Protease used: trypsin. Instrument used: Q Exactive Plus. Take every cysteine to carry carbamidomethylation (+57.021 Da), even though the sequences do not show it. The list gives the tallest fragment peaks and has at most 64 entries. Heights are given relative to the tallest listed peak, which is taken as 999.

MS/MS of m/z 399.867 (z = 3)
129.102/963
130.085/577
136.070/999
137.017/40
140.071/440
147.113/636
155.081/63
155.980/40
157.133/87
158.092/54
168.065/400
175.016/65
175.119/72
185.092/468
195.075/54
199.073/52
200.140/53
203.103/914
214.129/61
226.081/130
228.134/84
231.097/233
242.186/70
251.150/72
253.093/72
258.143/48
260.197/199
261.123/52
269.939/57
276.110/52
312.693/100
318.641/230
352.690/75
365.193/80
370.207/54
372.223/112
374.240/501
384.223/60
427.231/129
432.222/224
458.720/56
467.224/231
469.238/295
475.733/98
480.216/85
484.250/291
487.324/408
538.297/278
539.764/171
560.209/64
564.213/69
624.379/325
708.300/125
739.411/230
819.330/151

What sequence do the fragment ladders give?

Precursor m/z 399.867 at 3+ works out to 1196.579 Da neutral mass.

Series: y; read from: C-terminus; start: water plus a proton (19.018):
y1 147.113: +128.095 = K
y2 260.197: +113.084 = L/I
y3 374.240: +114.043 = N
y4 487.324: +113.084 = L/I
y5 624.379: +137.055 = H
y6 739.411: +115.032 = D
The gap from the last y ion to the whole peptide (MH+) is 458.18, which corresponds to residues not identified by this step

These steps get as far as <458.18>DHLNLK, leaving the gaps open. Leu and Ile weigh the same, so both are written L.

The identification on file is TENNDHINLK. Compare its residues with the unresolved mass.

- TENN: calculated 458.176, observed 458.18
Total: 1196.579 Da calculated, 1196.579 Da from the precursor.

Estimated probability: 0.99
Peak identities: 129.102 -> y1-H2O; 130.085 -> y1-NH3; 147.113 -> y1; 200.140 -> IN-CO internal; 203.103 -> a2; 228.134 -> IN internal; 231.097 -> b2; 242.186 -> y2-H2O; 251.150 -> HI internal; 253.093 -> DH internal; 260.197 -> y2; 312.693 -> y5²⁺; 365.193 -> HIN internal; 370.207 -> y6²⁺; 374.240 -> y3; 427.231 -> y7²⁺; 475.733 -> y8-NH3²⁺; 480.216 -> NDHI internal; 484.250 -> y8²⁺; 487.324 -> y4; 539.764 -> y9-H2O²⁺; 624.379 -> y5; 739.411 -> y6